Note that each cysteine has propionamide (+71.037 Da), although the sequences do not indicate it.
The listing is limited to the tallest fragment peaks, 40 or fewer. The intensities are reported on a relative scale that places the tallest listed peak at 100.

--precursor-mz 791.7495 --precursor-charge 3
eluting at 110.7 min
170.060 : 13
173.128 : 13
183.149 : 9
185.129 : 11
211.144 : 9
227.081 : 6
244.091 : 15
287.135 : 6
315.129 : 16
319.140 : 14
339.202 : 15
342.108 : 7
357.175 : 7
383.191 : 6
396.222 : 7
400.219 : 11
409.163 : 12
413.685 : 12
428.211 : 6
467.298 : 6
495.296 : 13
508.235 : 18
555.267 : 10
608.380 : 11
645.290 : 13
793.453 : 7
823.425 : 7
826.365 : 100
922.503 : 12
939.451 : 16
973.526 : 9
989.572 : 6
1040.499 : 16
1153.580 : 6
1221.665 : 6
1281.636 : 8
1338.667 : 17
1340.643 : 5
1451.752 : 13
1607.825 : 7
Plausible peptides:
1. IAGDAPLQGVLGGALTIPCHVHY (prob. 0.99)
Modifications: only the fixed ones
Precursor mass error: -1.9 ppm
Bond coverage: 14 of 22
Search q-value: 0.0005
Source protein: Brevican core protein (BCAN, Q96GW7)
Protein positions: 39-61
Protein's organism: Homo sapiens
Neutral mass: 2372.227 Da
Cleavage: one end was not made by the enzyme
Order not fixed by the main ion series: I1-A2, G3-D4, P6-Q8, G13-A14, P18-C19, H20-V21, H22-Y23
Fragment assignments: 319.140 [y2 +HY]; 555.267 [y4 +HV]; 826.365 [y6 +PC]; 413.685 [y6(2+)]; 939.451 [y7 +I]; 1040.499 [y8 +T]; 1153.580 [y9 +L]; 1281.636 [y11 +GA]; 1338.667 [y12 +G]; 1451.752 [y13 +L]; 1607.825 [y15 +GV]; 973.526 [y18(2+) +PLQ]; 185.129 [b2 +IA]; 357.175 [b4 +GD]; 428.211 [b5 +A]; 823.425 [b9]; 922.503 [b10 +V]; 400.219 [a5]; 183.149 [int PL-CO]; 211.144 [int PL]; 244.091 [int AGD]; 315.129 [int AGDA]; 339.202 [int PLQ]; 396.222 [int PLQG]; 409.163 [int PCH]; 495.296 [int PLQGV]; 508.235 [int PCHV]; 608.380 [int PLQGVL]; 645.290 [int PCHVH]

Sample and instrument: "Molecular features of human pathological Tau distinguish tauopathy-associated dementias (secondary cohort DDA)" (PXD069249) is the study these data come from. Organism of origin: Homo sapiens. Experimental condition: material: brain tissue, Brodmann area 39; extract: sarkosyl-insoluble fraction; clinical group: progressive supranuclear palsy. The digestion used trypsin. Instrument = Q Exactive HF; fragmentation = HCD.